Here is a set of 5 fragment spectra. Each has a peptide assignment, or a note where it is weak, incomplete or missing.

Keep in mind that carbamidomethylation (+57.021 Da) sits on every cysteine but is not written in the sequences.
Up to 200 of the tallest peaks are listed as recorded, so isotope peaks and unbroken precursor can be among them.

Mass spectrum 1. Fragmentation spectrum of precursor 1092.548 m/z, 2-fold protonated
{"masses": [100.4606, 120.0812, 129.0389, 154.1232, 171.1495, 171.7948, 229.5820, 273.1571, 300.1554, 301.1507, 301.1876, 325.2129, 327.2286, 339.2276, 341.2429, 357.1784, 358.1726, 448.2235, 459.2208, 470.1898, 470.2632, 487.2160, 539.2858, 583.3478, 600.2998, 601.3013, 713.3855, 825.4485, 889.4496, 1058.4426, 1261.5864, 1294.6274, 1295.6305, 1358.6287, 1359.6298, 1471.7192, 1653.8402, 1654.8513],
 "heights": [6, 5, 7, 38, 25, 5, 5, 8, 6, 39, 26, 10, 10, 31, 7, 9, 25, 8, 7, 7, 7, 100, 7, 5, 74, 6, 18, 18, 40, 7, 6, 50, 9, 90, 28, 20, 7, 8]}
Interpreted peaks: 487.2160 = b_5, 1358.6287 = y_13, 600.2998 = b_6, 1294.6274 = y_13-CH4SO, 889.4496 = y_9, 301.1507 = b_3, 1359.6298 = y_13 iso1, 301.1876 = y_3, 358.1726 = b_4, 1471.7192 = y_14, 713.3855 = b_7, 825.4485 = y_9-CH4SO, 357.1784 = int GLGE, 1295.6305 = y_13-CH4SO iso1, 448.2235 = y_4, 273.1571 = a_3, 459.2208 = a_5, 470.1898 = int PENE, 300.1554 = int LGE, 601.3013 = b_6 iso1, 1261.5864 = y_12
Best candidate: (carb)-SGLGELILPENEPGSSIM(ox)PGK [90%]
Calculated monoisotopic mass: 2183.0780 Da
Backbone bonds with an ion: 10 of 20
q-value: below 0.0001
Order not shown by the fragments: S1-L3, E10-E12, P13-I17, P19-K21

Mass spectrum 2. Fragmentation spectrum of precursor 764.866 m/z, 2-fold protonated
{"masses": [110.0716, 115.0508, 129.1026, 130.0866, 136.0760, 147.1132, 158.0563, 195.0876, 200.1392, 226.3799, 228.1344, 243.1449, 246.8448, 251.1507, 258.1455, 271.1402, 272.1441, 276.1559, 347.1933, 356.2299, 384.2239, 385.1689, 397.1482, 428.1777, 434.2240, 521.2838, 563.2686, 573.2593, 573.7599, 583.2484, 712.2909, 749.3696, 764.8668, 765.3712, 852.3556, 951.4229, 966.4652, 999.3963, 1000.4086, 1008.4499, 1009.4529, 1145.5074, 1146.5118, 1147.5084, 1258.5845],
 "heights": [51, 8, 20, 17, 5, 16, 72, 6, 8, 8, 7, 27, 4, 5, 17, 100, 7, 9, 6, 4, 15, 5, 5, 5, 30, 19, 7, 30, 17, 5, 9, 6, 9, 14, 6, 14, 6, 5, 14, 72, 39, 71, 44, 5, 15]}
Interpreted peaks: 271.1402 = b_2, 158.0563 = b_1, 1008.4499 = y_10, 1145.5074 = y_11, 110.0716 = imm(H), 1146.5118 = y_11 iso1, 1009.4529 = y_10 iso1, 434.2240 = y_4, 573.2593 = y_11 2+, 243.1449 = a_2, 129.1026 = y_1-H2O, 521.2838 = b_4, 258.1455 = y_2-H2O, 573.7599 = y_11 2+ iso1, 130.0866 = y_1-NH3, 147.1132 = y_1, 384.2239 = b_3, 1258.5845 = y_12, 951.4229 = y_9, 765.3712 = precursor 2+ iso1, 276.1559 = y_2, 764.8668 = precursor 2+, 563.2686 = y_5, 272.1441 = b_2 iso1, 347.1933 = y_3, 749.3696 = y_7, 195.0876 = int HG, 966.4652 = b_9, 1147.5084 = y_11 iso2, 397.1482 = int HGSD, 251.1507 = int IH, 356.2299 = a_3
Best candidate: (carb)-NIIHGSDSVESAEK [90%]
Calculated monoisotopic mass: 1527.7165 Da
Backbone bonds with an ion: 11 of 13
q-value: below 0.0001
Order not shown by the fragments: S6-D7, S8-V9

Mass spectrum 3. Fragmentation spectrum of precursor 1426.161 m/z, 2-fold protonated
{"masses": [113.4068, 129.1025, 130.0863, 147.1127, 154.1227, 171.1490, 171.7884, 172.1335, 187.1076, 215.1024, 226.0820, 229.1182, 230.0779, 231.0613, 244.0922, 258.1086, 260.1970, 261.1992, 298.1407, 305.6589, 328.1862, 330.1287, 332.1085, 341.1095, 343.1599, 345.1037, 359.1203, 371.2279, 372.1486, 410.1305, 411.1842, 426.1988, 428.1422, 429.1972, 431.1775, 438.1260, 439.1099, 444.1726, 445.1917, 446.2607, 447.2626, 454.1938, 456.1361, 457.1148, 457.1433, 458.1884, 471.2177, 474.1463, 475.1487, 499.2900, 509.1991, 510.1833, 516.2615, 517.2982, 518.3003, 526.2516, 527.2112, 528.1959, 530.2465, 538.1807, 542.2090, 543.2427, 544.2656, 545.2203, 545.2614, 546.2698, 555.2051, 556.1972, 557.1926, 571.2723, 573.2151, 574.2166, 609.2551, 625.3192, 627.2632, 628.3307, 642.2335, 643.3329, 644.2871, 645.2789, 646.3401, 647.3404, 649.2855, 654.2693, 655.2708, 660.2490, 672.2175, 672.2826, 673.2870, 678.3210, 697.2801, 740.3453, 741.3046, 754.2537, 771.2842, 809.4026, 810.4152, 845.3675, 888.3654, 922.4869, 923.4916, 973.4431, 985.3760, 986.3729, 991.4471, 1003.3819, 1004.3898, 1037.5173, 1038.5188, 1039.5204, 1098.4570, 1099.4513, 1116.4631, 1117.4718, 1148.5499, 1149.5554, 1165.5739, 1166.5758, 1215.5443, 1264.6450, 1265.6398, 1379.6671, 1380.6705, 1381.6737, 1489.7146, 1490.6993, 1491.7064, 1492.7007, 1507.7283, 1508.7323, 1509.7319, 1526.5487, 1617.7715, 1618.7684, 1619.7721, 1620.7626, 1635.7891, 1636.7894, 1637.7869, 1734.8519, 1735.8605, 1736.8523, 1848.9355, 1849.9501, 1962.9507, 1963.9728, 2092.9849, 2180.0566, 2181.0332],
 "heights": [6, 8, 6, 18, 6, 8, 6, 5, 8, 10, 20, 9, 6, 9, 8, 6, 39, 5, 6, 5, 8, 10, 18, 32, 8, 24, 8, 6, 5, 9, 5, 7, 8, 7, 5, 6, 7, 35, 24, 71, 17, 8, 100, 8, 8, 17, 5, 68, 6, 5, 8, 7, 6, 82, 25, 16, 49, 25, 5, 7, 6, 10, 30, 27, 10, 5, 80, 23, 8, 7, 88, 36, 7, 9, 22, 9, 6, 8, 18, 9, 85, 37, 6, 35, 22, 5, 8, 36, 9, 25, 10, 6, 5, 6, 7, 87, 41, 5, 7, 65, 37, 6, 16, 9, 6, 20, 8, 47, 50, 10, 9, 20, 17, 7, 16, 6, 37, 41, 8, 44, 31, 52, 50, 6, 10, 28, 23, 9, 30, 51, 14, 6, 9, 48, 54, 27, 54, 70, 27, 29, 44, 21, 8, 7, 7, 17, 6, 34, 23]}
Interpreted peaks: 456.1361 = b_4-H2O, 573.2151 = b_5, 809.4026 = y_7, 646.3401 = y_6, 517.2982 = y_5, 555.2051 = b_5-H2O, 446.2607 = y_4, 1636.7894 = y_14 iso1, 474.1463 = b_4, 922.4869 = y_8, 1619.7721 = y_14-NH3 iso1, 1635.7891 = y_14, 1379.6671 = y_12, 1508.7323 = y_13 iso1, 1038.5188 = y_9 iso1, 1380.6705 = y_12 iso1, 1618.7684 = y_14-NH3, 1037.5173 = y_9, 1735.8605 = y_15 iso1, 1264.6450 = y_11, 1166.5758 = y_10 iso1, 260.1970 = y_2, 1165.5739 = y_10, 923.4916 = y_8 iso1, 647.3404 = y_6 iso1, 672.2826 = b_6, 574.2166 = b_5 iso1, 444.1726 = int NDDV, 654.2693 = b_6-H2O, 341.1095 = b_3-H2O, 1265.6398 = y_11 iso1, 1507.7283 = y_13, 1734.8519 = y_15, 1490.6993 = y_13-NH3, 545.2203 = a_5, 1637.7869 = y_14 iso2, 1620.7626 = y_14-NH3 iso2, 518.3003 = y_5 iso1, 445.1917 = int SEDL, 345.1037 = int NDD, 1491.7064 = y_13-NH3 iso1, 655.2708 = b_6-H2O iso1, 1736.8523 = y_15 iso2, 226.0820 = b_2-H2O, 1003.3819 = b_9, 1099.4513 = b_10-NH3, 147.1127 = y_1, 644.2871 = a_6, 332.1085 = int SED, 1116.4631 = b_10, 458.1884 = int DVQD, 447.2626 = y_4 iso1, 985.3760 = b_9-H2O, 1148.5499 = y_10-NH3, 1509.7319 = y_13 iso2, 330.1287 = int DDV, 1039.5204 = y_9 iso2, 215.1024 = int DV, 1489.7146 = y_13-H2O, 1098.4570 = b_10-H2O, 231.0613 = int DD, 628.3307 = y_6-H2O, 1617.7715 = y_14-H2O, 986.3729 = b_9-H2O iso1, 1492.7007 = y_13-NH3 iso2, 229.1182 = int DL, 673.2870 = b_6 iso1, 457.1148 = b_4-NH3, 244.0922 = b_2, 187.1076 = int VS, 1004.3898 = b_9 iso1, 457.1433 = b_4-H2O iso1, 328.1862 = int DLV, 359.1203 = b_3, 1215.5443 = b_11, 343.1599 = int QDV, 129.1025 = y_1-H2O, 1117.4718 = b_10 iso1, 1962.9507 = y_17, 429.1972 = int DDVV, 888.3654 = b_8, 1381.6737 = y_12 iso2, 475.1487 = b_4 iso1, 1149.5554 = y_10-NH3 iso1, 371.2279 = y_3-H2O, 130.0863 = y_1-NH3, 258.1086 = int EAG, 230.0779 = int ND, 372.1486 = int QQD, 741.3046 = b_7-H2O, 499.2900 = y_5-H2O, 431.1775 = int VSED, 471.2177 = int VQQD, 261.1992 = y_2 iso1
Best candidate: ENDDVVSEDLVQQDVQDLYEAGELK with an M+1 precursor [90%]
Calculated monoisotopic mass: 2849.3091 Da
Backbone bonds with an ion: 21 of 24
Order not shown by the fragments: E1-N2, S7-E8, G22-E23

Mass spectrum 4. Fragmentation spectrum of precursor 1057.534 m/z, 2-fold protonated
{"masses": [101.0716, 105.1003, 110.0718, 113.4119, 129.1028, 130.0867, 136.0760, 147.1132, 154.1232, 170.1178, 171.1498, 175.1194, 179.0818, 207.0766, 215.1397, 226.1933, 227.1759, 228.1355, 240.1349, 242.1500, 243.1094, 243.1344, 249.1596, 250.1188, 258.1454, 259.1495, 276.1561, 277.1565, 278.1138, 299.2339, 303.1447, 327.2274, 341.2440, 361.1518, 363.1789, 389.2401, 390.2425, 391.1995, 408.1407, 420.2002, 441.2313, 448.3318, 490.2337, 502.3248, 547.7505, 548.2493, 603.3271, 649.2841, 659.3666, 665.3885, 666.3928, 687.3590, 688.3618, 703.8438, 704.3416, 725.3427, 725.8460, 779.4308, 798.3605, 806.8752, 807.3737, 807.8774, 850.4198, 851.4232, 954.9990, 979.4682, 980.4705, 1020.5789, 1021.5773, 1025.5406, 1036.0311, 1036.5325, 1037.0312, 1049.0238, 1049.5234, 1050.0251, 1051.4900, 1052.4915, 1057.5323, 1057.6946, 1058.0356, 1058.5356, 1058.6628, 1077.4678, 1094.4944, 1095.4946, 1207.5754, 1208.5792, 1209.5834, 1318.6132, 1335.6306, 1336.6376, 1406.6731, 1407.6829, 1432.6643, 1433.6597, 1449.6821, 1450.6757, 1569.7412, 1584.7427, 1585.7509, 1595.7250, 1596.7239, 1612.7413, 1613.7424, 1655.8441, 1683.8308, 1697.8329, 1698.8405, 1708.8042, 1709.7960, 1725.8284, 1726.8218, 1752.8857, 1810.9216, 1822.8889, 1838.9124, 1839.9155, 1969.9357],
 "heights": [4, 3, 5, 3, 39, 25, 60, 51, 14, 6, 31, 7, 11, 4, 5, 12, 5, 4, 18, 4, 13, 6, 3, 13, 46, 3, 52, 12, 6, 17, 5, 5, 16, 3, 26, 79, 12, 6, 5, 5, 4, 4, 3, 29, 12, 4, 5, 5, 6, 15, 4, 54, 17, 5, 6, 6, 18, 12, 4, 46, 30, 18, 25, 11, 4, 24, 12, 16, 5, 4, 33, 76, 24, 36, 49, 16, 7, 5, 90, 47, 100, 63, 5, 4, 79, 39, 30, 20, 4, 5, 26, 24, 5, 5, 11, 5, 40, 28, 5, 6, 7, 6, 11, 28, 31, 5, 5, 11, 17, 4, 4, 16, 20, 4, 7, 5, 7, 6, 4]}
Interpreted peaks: 1058.0356 = precursor 2+ iso1, 1057.5323 = precursor 2+, 389.2401 = y_3, 1094.4944 = b_9, 1058.5356 = precursor 2+ iso2, 136.0760 = imm(Y), 687.3590 = b_6, 276.1561 = y_2, 147.1132 = y_1, 1049.5234 = precursor-NH3 2+ iso1, 806.8752 = b_13 2+, 258.1454 = y_2-H2O, 1449.6821 = b_12, 129.1028 = y_1-H2O, 1095.4946 = b_9 iso1, 1049.0238 = precursor-NH3 2+, 1613.7424 = b_13 iso1, 1207.5754 = b_10, 807.3737 = b_13 2+ iso1, 502.3248 = y_4, 1612.7413 = b_13, 1450.6757 = b_12 iso1, 363.1789 = b_2, 1335.6306 = b_11, 130.0867 = y_1-NH3, 850.4198 = b_7, 1336.6376 = b_11 iso1, 979.4682 = b_8, 1208.5792 = b_10 iso1, 1726.8218 = b_14 iso1, 807.8774 = b_13 2+ iso2, 688.3618 = b_6 iso1, 1698.8405 = a_14 iso1, 1020.5789 = y_8, 1050.0251 = precursor-NH3 2+ iso2, 1725.8284 = b_14, 665.3885 = y_5, 243.1094 = int QN, 250.1188 = int NY-CO, 390.2425 = int YIL, 980.4705 = b_8 iso1, 779.4308 = y_6, 547.7505 = b_9 2+, 277.1565 = int IY, 1432.6643 = b_12-NH3, 1697.8329 = a_14, 179.0818 = a_1, 1596.7239 = b_13-NH3 iso1, 851.4232 = b_7 iso1, 1838.9124 = b_15, 1585.7509 = a_13 iso1, 1810.9216 = a_15, 243.1344 = int LE, 725.3427 = b_12 2+, 391.1995 = int NYI, 659.3666 = a_6, 1584.7427 = a_13, 1595.7250 = b_13-NH3, 278.1138 = int NY, 1839.9155 = b_15 iso1, 215.1397 = int LE-CO, 420.2002 = b_3, 227.1759 = int IL, 1318.6132 = b_11-NH3, 408.1407 = int YED, 1433.6597 = b_12-NH3 iso1, 1021.5773 = y_8 iso1, 1709.7960 = b_14-NH3 iso1, 666.3928 = y_5 iso1, 1077.4678 = b_9-NH3, 798.3605 = b_13-NH3 2+, 242.1500 = int LQ, 101.0716 = imm(Q), 1708.8042 = b_14-NH3, 207.0766 = b_1, 1209.5834 = b_10 iso2, 548.2493 = b_9 2+ iso1, 490.2337 = b_8 2+, 249.1596 = int IY-CO, 259.1495 = y_2-H2O iso1
Best candidate: (carb)-YRGPGIYEDLQNYILEK [55%]

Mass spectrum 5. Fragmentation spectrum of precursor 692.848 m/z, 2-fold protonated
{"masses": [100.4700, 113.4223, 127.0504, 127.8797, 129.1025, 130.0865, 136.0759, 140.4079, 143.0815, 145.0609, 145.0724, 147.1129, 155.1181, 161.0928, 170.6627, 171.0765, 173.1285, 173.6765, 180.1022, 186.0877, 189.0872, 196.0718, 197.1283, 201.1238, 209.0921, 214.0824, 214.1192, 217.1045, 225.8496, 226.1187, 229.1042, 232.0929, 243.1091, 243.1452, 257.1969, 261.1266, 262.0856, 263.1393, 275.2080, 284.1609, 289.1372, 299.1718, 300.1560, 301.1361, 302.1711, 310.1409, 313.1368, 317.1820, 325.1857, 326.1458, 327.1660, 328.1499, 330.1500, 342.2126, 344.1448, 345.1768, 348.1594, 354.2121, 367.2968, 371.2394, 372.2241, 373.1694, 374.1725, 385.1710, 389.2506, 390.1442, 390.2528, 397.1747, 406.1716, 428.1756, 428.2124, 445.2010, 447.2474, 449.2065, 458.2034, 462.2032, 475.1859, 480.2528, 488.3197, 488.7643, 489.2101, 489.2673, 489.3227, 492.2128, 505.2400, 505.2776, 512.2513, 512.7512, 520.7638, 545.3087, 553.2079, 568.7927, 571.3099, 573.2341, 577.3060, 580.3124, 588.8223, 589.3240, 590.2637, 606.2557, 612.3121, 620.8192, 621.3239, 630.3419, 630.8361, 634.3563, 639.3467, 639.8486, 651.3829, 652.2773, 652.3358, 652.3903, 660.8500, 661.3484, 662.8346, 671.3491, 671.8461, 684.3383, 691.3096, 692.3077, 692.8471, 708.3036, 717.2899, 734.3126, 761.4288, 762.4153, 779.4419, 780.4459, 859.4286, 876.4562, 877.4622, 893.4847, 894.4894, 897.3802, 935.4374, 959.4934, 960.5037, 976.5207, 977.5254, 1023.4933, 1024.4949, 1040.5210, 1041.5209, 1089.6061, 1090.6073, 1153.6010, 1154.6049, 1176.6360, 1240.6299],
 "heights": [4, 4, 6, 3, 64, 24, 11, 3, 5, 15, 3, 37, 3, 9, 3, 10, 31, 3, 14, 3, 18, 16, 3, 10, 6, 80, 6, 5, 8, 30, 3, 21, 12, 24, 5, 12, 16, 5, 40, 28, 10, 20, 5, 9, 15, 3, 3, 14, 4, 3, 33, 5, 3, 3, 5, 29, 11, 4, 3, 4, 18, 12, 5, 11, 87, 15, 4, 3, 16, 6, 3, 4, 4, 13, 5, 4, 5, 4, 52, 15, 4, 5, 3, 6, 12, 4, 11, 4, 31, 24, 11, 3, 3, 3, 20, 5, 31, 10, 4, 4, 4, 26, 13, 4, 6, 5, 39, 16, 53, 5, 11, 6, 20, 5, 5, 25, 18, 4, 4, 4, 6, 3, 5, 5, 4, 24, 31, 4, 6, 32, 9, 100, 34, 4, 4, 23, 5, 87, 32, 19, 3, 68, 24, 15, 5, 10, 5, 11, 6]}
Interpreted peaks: 893.4847 = y_7, 389.2506 = y_3, 976.5207 = y_8-CH4SO, 214.0824 = b_2-H2O, 1040.5210 = y_8, 129.1025 = y_1-H2O, 651.3829 = y_5, 488.3197 = y_4, 275.2080 = y_2, 147.1129 = y_1, 894.4894 = y_7 iso1, 327.1660 = b_3-H2O, 876.4562 = y_7-NH3, 977.5254 = y_8-CH4SO iso1, 779.4419 = y_6, 173.1285 = int SL-CO, 588.8223 = y_10-CH4SO 2+, 520.7638 = y_8 2+, 345.1768 = b_3, 620.8192 = y_10 2+, 130.0865 = y_1-NH3, 1041.5209 = y_8 iso1, 545.3087 = y_9-CH4SO 2+, 243.1452 = int NK, 762.4153 = y_6-NH3, 232.0929 = b_2, 577.3060 = y_9 2+, 660.8500 = precursor-CH4SO 2+, 1023.4933 = y_8-NH3, 372.2241 = y_3-NH3, 406.1716 = int NQY, 262.0856 = int M(ox)N, 145.0609 = b_1, 390.1442 = int M(ox)NQ, 1089.6061 = y_9-CH4SO, 488.7643 = y_8-CH4SO 2+, 317.1820 = a_3, 621.3239 = y_10 2+ iso1, 261.1266 = int LM(ox), 243.1091 = int NQ, 505.2400 = int NQYV, 512.2513 = y_8-NH3 2+, 348.1594 = int SLM(ox), 136.0759 = imm(Y), 1176.6360 = y_10-CH4SO, 553.2079 = int M(ox)NQY, 1153.6010 = y_9, 201.1238 = int SL, 589.3240 = y_10-CH4SO 2+ iso1, 877.4622 = y_7-NH3 iso1, 652.3903 = y_5 iso1, 214.1192 = int VN, 1240.6299 = y_10, 492.2128 = b_4, 692.8471 = precursor 2+, 734.3126 = b_6, 1154.6049 = y_9 iso1, 1090.6073 = y_9-CH4SO iso1, 661.3484 = precursor-CH4SO 2+ iso1, 263.1393 = int YV, 717.2899 = b_6-NH3, 489.2673 = y_8-CH4SO 2+ iso1, 257.1969 = y_2-H2O, 634.3563 = y_5-NH3, 780.4459 = y_6 iso1, 462.2032 = int SLM(ox)N, 897.3802 = b_7, 684.3383 = precursor-NH3 2+, 390.2528 = y_3 iso1, 606.2557 = b_5, 505.2776 = int YVNK, 612.3121 = y_10-NH3 2+, 447.2474 = y_7 2+, 512.7512 = y_8-NH3 2+ iso1, 371.2394 = y_3-H2O, 568.7927 = y_9-NH3 2+, 330.1500 = int SLM(ox)-H2O, 1024.4949 = y_8-NH3 iso1, 428.2124 = b_4-CH4SO, 342.2126 = int VNK
Best candidate: (carb)-TSLM(ox)NQYVNKK [90%]
Calculated monoisotopic mass: 1383.6817 Da
Backbone bonds with an ion: 10 of 10
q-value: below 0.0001
Order not shown by the fragments: none

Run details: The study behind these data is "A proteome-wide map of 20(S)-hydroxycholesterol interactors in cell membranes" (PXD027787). Biological source: Mus musculus. Sample conditions: strain: NIH3T3; material: cell lysate; extract: biotinylated 20(S)-hydroxycholesterol probe pulldown. Proteins were subjected to digestion with trypsin. These are HCD spectra.